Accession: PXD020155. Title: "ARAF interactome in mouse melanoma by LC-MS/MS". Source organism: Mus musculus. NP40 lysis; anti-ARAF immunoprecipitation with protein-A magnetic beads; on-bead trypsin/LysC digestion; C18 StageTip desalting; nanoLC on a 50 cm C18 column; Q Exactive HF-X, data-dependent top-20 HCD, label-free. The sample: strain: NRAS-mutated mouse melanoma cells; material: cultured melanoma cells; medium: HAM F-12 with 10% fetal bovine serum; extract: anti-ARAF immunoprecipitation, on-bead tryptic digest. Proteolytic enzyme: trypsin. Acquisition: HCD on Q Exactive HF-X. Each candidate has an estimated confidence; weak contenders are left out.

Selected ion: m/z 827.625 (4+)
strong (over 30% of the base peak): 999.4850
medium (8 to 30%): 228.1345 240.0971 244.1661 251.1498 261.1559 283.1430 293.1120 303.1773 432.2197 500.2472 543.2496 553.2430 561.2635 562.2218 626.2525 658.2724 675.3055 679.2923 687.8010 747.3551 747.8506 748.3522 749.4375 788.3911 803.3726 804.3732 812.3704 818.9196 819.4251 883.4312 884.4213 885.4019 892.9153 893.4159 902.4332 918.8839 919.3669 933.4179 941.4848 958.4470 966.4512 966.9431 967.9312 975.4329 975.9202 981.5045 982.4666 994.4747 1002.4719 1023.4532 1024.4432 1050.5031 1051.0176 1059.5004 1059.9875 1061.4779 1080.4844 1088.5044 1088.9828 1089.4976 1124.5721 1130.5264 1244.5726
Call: ADNNFNKEQQNAFYEILNMPNLNEEQR + an aluminium ion in place of three protons (+23.958 Da) (site open)
How sure: highly likely, 90%
Protein's organism: Staphylococcus aureus
Observed mass: 3306.471 Da
Labelled peaks: LN internal 228.1345, y2 303.1773, y3 432.2197, y8++ 500.2472, y4-H2O 543.2496, y4 561.2635, b5 562.2218, y5-NH3 658.2724, y5 675.3055, b12-NH3++ 679.2923, b12++ 687.8010, y6 788.3911, y13-H2O++ 803.3726, b7 804.3732, y13++ 812.3704, y7-H2O 884.4213, y7-NH3 885.4019, y7 902.4332, b15++ 919.3669, b8 933.4179, y15-H2O++ 958.4470, b16++ 975.9202, y8-NH3 982.4666, y8 999.4850, b17-H2O++ 1023.4532, y17++ 1059.9875, b9 1061.4779, b18-H2O++ 1080.4844, b18++ 1089.4976, y9 1130.5264, y10 1244.5726